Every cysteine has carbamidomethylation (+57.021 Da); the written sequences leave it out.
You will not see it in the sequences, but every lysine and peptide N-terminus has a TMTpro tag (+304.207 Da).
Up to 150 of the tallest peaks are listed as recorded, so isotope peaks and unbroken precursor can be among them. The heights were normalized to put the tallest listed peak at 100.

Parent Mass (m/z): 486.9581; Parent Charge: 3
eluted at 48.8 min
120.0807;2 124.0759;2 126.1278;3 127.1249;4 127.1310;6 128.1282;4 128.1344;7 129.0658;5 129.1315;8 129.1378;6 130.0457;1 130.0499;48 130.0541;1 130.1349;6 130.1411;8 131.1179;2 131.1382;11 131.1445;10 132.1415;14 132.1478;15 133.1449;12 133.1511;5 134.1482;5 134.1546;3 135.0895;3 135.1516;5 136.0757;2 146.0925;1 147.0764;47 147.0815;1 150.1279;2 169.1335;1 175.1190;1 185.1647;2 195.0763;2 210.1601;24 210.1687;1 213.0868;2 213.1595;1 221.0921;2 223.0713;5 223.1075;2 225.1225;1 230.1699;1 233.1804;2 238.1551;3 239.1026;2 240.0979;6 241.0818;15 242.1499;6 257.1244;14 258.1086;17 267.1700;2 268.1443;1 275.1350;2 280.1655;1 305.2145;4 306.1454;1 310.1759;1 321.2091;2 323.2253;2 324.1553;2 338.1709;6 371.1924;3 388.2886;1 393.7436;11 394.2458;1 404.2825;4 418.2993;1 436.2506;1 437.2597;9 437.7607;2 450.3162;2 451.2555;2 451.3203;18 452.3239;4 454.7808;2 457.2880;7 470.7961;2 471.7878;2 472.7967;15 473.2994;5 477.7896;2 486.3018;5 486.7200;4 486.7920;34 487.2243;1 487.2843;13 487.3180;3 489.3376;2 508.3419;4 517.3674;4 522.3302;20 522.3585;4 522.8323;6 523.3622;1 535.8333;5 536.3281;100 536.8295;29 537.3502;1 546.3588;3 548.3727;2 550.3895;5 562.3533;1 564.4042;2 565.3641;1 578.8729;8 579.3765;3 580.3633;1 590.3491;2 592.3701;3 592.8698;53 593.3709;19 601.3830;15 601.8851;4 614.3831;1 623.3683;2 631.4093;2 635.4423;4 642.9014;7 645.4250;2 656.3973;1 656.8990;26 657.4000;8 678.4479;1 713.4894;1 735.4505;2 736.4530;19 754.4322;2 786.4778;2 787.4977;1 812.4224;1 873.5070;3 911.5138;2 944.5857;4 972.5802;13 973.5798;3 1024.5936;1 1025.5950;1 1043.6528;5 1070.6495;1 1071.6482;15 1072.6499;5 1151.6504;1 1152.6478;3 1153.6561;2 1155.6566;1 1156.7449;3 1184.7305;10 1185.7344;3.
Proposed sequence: RPLDSVVLQQ, near certain
PTMs: only the fixed ones; Elemental formula: C58[13C]7H112N16[15N]2O19; Calculated mass: 1457.8527 Da; Precursor error: -0.1 ppm; Backbone bonds with an ion: 6 of 9; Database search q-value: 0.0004; Precursor neutral mass: 1457.852 Da; Peptide ends: one end was not made by the enzyme; Order not fixed by the main ion series: R1-D4
Identified fragments: 126.1278 = tag reporter, 127.1249 = tag reporter, 127.1310 = tag reporter, 128.1282 = tag reporter, 128.1344 = tag reporter, 129.0658 = y1-H2O, 129.1315 = tag reporter, 129.1378 = tag reporter, 130.1349 = tag reporter, 130.1411 = tag reporter, 131.1382 = tag reporter, 131.1445 = tag reporter, 132.1415 = tag reporter, 132.1478 = tag reporter, 133.1449 = tag reporter, 133.1511 = tag reporter, 134.1482 = tag reporter, 134.1546 = tag reporter, 135.1516 = tag reporter, 147.0764 = y1, 185.1647 = internal-VL-CO, 213.1595 = internal-VL, 242.1499 = internal-LQ, 257.1244 = y2-H2O, 258.1086 = y2-NH3, 275.1350 = y2, 305.2145 = intact tag, 371.1924 = y3-NH3, 393.7436 = b4^2, 394.2458 = b4^2 M+1, 437.2597 = b5^2, 437.7607 = b5^2 M+1, 477.7896 = b6-H2O^2, 536.3281 = b7^2, 536.8295 = b7^2 M+1, 592.8698 = b8^2, 593.3709 = b8^2 M+1, 656.8990 = b9^2, 657.4000 = b9^2 M+1, 786.4778 = b4, 873.5070 = b5, 944.5857 = a6, 972.5802 = b6, 973.5798 = b6 M+1, 1043.6528 = a7, 1071.6482 = b7, 1072.6499 = b7 M+1, 1156.7449 = a8, 1184.7305 = b8, 1185.7344 = b8 M+1

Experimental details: Sample source (organism): Mus musculus. Conditions of this sample: extract: streptavidin-enriched biotinylated proteins; fraction: fraction 6. The digesting enzyme was trypsin. Fragmentation was carried out by HCD.